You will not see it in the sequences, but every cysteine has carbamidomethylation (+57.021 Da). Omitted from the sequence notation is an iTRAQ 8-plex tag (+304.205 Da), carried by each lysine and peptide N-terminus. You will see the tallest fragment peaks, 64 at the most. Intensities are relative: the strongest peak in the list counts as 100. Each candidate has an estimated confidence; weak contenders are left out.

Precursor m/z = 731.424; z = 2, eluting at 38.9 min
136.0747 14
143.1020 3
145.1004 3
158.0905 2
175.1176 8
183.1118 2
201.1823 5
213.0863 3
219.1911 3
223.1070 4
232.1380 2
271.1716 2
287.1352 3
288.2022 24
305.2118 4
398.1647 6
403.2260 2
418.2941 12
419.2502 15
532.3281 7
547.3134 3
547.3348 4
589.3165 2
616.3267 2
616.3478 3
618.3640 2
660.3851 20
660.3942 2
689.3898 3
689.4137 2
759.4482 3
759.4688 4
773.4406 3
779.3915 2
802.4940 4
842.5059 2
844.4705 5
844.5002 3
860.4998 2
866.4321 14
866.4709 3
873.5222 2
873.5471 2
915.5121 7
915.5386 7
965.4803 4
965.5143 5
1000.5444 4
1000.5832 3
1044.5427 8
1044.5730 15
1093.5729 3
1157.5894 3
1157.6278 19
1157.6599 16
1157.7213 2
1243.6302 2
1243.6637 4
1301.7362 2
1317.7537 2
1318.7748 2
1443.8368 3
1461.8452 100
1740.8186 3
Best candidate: LEAALAATEIR [99%]
Mods: only the fixed ones
Elemental formula: C57[13C]7H112N17[15N]O20
Monoisotopic mass: 1460.8505 Da
Backbone bonds with an ion: 8 of 10
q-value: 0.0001
Residues whose order the peaks leave open: A7-E9
Ion assignments: y1-NH3 at 158.0905, y1 at 175.1176, y2-NH3 at 271.1716, y2 at 288.2022, whole tag at 305.2118, b1 at 418.2941, b2 at 547.3348, b4 at 689.4137, y7 at 773.4406, b5 at 802.4940, y8 at 844.5002, b6 at 873.5471, y9 at 915.5386, y10 at 1044.5730, p at 1461.8452
Likely interfering peptide: NLQVTASYPDGQSYQVSYNVDLR, charge 4, m/z 731.11; its peaks: y3 at 403.2260, b3 at 660.3942, b4 at 759.4688, y7 at 866.4321, y15 at 1740.8186

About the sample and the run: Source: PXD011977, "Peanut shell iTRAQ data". Species sampled: Arachis hypogaea. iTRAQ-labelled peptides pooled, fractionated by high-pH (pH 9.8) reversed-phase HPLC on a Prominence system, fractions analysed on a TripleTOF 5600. Recorded for this sample: run type: fraction series; material: shell; extract: high-pH reversed-phase peptide fraction; itraq channels: mixed treatment conditions. Proteins were cut into peptides with trypsin. Instrument for these spectra: TripleTOF 5600.